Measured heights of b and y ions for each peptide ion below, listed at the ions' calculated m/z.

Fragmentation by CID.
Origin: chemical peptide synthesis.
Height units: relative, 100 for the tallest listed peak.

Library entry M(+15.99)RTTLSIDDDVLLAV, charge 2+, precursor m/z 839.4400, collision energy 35
1489.757|3 = b13
1376.673|33 = b12
1263.589|25 = b11
1164.520|4 = b10
1059.557|10 = y10
1049.493|7 = b9
972.525|3 = y9
934.466|8 = b8
859.441|3 = y8
819.439|17 = b7
780.901|100 = b14++
765.922|6 = y14++
745.382|85 = b13++
744.414|7 = y7
706.355|44 = b6
688.840|50 = b12++
632.298|10 = b11++
629.387|4 = y6
619.323|12 = b5
582.764|4 = b10++
525.250|1 = b9++
514.360|4 = y5
415.292|10 = y4
304.144|3 = b2
302.207|7 = y3

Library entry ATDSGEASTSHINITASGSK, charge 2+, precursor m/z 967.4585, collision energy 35
1787.804|7 = b19
1761.825|3 = y18
1700.772|3 = b18
1643.751|3 = b17
1559.766|17 = y16
1556.719|17 = b16
1502.745|10 = y15
1485.682|10 = b15
1384.634|67 = b14
1373.702|47 = y14
1302.665|63 = y13
1271.550|10 = b13
1215.633|33 = y12
1157.507|30 = b12
1114.585|43 = y11
1044.423|27 = b11
1027.553|37 = y10
931.940|67 = y19++
907.364|47 = b10
894.406|37 = b19++
890.494|53 = y9
881.416|23 = y18++
850.890|10 = b18++
823.903|100 = y17++
822.379|3 = b17++
820.332|10 = b9
780.387|53 = y16++
778.863|17 = b16++
777.410|60 = y8
751.876|30 = y15++
743.344|20 = b15++
719.284|20 = b8
692.821|13 = b14++
687.355|27 = y14++
663.367|40 = y7
651.836|10 = y13++
632.252|17 = b7
608.320|7 = y12++
579.257|10 = b12++
561.215|27 = b6
557.796|7 = y11++
550.283|47 = y6
522.715|7 = b11++
514.280|13 = y10++
449.235|17 = y5
432.173|30 = b5
378.198|20 = y4
375.151|10 = b4
288.119|7 = b3

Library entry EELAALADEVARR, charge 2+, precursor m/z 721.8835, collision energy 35
1268.648|19 = b12
1041.510|1 = b10
1000.553|2 = y9
942.441|5 = b9
929.516|5 = y8
816.432|7 = y7
813.399|23 = b8
745.395|5 = y6
698.372|21 = b7
657.362|43 = y12++
634.828|11 = b12++
630.368|100 = y5
627.335|16 = b6
592.841|52 = y11++
536.299|10 = y10++
514.251|9 = b5
501.326|11 = y4
500.780|7 = y9++
465.262|7 = y8++
443.214|6 = b4
408.720|4 = y7++
402.257|2 = y3
373.201|2 = y6++
372.177|7 = b3
331.220|1 = y2
259.092|6 = b2

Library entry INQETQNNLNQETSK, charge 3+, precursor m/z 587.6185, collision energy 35
1055.512|7 = b9
1047.506|7 = y9
942.428|29 = b8
828.385|7 = b7
824.382|21 = y14++
819.421|29 = y7
767.361|29 = y13++
714.342|29 = b6
706.337|100 = y6
638.810|14 = y11++
524.257|36 = y9++
485.235|43 = b4
467.235|14 = y8++
464.235|21 = y4
410.214|21 = y7++
356.193|14 = b3
353.672|21 = y6++
335.193|21 = y3
228.134|21 = b2

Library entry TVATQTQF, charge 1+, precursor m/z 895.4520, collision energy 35
794.404|2 = y7
730.373|90 = b7
695.336|100 = y6
624.299|48 = y5
602.314|42 = b6
523.251|20 = y4
501.267|35 = b5
395.193|20 = y3
373.208|7 = b4
294.145|7 = y2
272.160|2 = b3

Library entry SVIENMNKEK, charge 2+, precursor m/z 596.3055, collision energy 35
1045.498|11 = b9
1005.503|27 = y8
916.456|1 = b8
892.419|32 = y7
763.377|30 = y6
674.318|2 = b6
649.334|9 = y5
552.790|7 = y9++
543.277|2 = b5
523.253|2 = b9++
518.293|9 = y4
503.255|100 = y8++
446.713|5 = y7++
429.234|3 = b4
404.250|3 = y3
382.192|2 = y6++
300.192|7 = b3
276.155|3 = y2
187.108|7 = b2

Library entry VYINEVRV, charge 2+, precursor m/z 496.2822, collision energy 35
892.489|5 = y7
874.478|3 = b7
729.425|100 = y6
718.377|7 = b6
619.309|9 = b5
616.341|51 = y5
502.298|6 = y4
490.266|2 = b4
446.748|8 = y7++
437.743|46 = b7++
376.223|15 = b3
373.256|22 = y3
365.216|16 = y6++
274.187|13 = y2
263.139|51 = b2
251.653|2 = y4++

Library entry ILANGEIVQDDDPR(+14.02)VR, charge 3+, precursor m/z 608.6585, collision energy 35
1283.611|2 = b12
855.942|10 = y15++
799.400|100 = y14++
763.882|21 = y13++
706.860|10 = y12++
678.349|4 = y11++
656.384|1 = y5
598.320|1 = b6
557.286|7 = y9++
541.357|6 = y4
507.752|2 = y8++
412.255|1 = b4
298.213|2 = b3
271.182|6 = y4++
227.175|7 = b2

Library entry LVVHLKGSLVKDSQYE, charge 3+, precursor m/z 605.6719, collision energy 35
1125.542|1 = y10
1046.672|6 = b10
981.489|1 = y8
947.604|2 = b9
868.405|8 = y7
851.462|6 = y15++
834.520|100 = b8
801.928|72 = y14++
769.336|11 = y6
752.946|64 = b14++
747.488|1 = b7
690.466|3 = b6
688.917|3 = b13++
683.864|8 = y12++
645.401|7 = b12++
641.241|2 = y5
627.322|2 = y11++
587.887|10 = b11++
563.275|6 = y10++
562.371|10 = b5
534.764|11 = y9++
526.214|2 = y4
523.840|14 = b10++
474.305|9 = b9++
449.287|5 = b4
434.706|1 = y7++
417.763|2 = b8++
345.737|6 = b6++
312.228|5 = b3
311.124|17 = y2
213.160|8 = b2

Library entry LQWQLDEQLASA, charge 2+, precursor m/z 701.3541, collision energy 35
1225.621|49 = b10
1160.558|5 = y10
1154.584|23 = b9
1041.500|23 = b8
974.479|26 = y9
913.441|23 = b7
846.420|26 = y8
784.399|33 = b6
733.336|46 = y7
669.372|100 = b5
618.309|31 = y6
556.288|23 = b4
489.267|15 = y5
428.229|21 = b3
361.208|8 = y4
248.124|5 = y3
242.150|8 = b2

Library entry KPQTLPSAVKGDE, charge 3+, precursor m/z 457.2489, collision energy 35
802.394|5 = y8
752.430|4 = b7
705.341|5 = y7
621.322|5 = y12++
618.309|7 = y6
611.843|20 = b12++
568.345|100 = b5
554.330|2 = b11++
547.272|29 = y5
525.819|7 = b10++
455.261|11 = b4
448.204|15 = y4
412.237|18 = b8++
401.701|47 = y8++
376.719|7 = b7++
354.214|5 = b3
333.203|7 = b6++
320.109|4 = y3
309.658|5 = y6++
284.676|7 = b5++
274.140|2 = y5++
226.155|5 = b2
148.060|5 = y1